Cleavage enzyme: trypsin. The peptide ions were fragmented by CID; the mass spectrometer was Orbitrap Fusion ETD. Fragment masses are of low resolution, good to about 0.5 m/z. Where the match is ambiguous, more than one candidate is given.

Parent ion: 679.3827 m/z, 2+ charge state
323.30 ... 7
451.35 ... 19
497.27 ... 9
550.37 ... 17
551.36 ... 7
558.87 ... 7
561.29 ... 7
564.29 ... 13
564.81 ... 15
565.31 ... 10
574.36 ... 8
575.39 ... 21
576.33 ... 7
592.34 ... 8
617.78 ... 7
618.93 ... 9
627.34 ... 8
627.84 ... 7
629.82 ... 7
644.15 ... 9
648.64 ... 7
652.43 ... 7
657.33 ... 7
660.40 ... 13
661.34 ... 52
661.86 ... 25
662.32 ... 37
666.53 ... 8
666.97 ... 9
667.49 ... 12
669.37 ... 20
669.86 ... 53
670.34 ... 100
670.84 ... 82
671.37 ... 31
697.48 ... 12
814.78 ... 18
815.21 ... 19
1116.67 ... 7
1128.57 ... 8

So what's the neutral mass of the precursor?
Taking the proton mass 1.00728 off the m/z and then multiplying by 2 gives 1356.751 Da.

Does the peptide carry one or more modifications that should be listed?
Yes, an iTRAQ 8-plex tag on K9.

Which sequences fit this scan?
QIFNGTFVK[iTRAQ8plex] (good, 90%)

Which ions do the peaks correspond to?
451.35 is y1; 550.37 is y2; 551.36 is y2 13C; 558.87 is y7++; 661.34 is b6; 670.34 is p-H2O++; 697.48 is y3; 1116.67 is y7

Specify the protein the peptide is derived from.
Large ribosomal subunit protein uL30 (RPL7, P18124), residues 116 to 124.